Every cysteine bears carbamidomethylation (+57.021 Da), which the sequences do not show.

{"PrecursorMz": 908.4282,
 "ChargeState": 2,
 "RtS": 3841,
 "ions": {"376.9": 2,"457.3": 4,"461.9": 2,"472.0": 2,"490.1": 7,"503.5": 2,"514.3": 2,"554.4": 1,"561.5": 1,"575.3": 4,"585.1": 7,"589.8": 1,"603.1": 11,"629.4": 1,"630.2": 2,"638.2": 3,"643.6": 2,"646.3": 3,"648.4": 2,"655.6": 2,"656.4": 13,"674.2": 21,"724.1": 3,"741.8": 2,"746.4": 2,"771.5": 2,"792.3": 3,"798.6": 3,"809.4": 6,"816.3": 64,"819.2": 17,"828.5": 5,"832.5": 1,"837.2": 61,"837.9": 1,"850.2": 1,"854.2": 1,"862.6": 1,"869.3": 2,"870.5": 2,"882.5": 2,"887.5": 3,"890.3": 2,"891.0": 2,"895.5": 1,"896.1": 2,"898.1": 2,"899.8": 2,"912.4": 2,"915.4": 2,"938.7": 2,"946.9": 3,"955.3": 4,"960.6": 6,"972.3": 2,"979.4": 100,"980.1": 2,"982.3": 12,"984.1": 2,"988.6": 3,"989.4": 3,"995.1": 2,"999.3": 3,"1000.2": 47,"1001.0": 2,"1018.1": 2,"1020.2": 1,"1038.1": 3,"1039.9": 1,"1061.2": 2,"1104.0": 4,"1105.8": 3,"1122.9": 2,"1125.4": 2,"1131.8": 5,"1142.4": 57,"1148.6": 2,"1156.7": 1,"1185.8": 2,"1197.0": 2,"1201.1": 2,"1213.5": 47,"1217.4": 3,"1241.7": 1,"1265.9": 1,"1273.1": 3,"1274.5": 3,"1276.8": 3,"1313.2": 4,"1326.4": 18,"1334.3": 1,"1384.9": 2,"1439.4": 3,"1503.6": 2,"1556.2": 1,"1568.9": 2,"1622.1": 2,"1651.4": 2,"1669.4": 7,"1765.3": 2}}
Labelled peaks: 816.3 [y7+] | 979.4 [y8+] | 1142.4 [y9+] | 1213.5 [y10+] | 1326.4 [y11+] | 376.9 [b3+] | 490.1 [b4+] | 603.1 [b5+] | 674.2 [b6+] | 837.2 [b7+] | 1000.2 [b8+] | 585.1 [b5-H2O+] | 819.2 [b7-H2O+] | 982.3 [b8-H2O+] | 575.3 [a5+] | 646.3 [a6+] | 972.3 [a8+]
Best candidate: SCEILAYYPTDNEIK
Match confidence: 0.99
Not ruled out: none found
PTMs: only the fixed ones; Explained intensity: 70%; Backbone bonds with an ion: 6 of 14; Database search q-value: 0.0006

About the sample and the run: Sample source (organism): Nephila pilipes. Recorded for this sample: material: dragline silk. Enzyme used for proteolysis: trypsin. Data were collected on LTQ Orbitrap. Low-resolution MS/MS; allow 0.5 m/z on fragment masses.